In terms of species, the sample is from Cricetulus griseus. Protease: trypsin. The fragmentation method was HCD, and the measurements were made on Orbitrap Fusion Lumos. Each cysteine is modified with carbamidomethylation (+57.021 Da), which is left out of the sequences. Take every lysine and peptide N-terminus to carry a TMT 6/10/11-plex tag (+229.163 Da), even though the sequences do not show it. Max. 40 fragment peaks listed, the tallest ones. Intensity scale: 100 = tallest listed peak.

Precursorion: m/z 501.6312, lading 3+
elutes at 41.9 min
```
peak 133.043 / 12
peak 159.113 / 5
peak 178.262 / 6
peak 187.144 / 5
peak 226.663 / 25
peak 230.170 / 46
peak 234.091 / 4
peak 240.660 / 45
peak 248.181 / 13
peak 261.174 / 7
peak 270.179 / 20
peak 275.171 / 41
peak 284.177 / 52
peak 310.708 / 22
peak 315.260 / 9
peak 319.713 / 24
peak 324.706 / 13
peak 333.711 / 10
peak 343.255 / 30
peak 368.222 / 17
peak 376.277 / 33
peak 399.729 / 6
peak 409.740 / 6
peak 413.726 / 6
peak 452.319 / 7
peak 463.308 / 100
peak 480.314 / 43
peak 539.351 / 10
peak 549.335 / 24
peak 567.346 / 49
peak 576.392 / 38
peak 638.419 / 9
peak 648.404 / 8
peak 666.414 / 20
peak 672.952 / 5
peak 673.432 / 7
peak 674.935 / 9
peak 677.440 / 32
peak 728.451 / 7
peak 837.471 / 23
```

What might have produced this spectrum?
LHSVCTLSK (prob. 99%)

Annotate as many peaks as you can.
y1 +K (376.277), y2 +S (463.308), y3 +L (576.392), y4 +T (677.440), y5 +C (837.471), b1 +L (343.255), b2 +H (480.314), b2++ (240.660), b3 +S (567.346), b3++ (284.177), b4 +V (666.414), b4++ (333.711), b5++ +C (413.726), b3-H2O (549.335), b3-H2O++ (275.171), b4-H2O (648.404), b4-H2O++ (324.706), a1 (315.260), a2 (452.319), a3 (539.351), a4 (638.419), imm C(cam) (133.043), cleaved tag (230.170)

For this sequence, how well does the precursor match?
From the calculated m/z, 501.6304, an error of +1.7 ppm follows.

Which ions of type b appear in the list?
b1, b2, b3, b4 and b5.

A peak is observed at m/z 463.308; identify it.
The peak at m/z 463.308 is the ion y2, which here means the last 2 residues (SK), charge 1+.

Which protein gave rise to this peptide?
Uridine 5'-monophosphate synthase (Umps, G3GSP0), residues 170 to 178.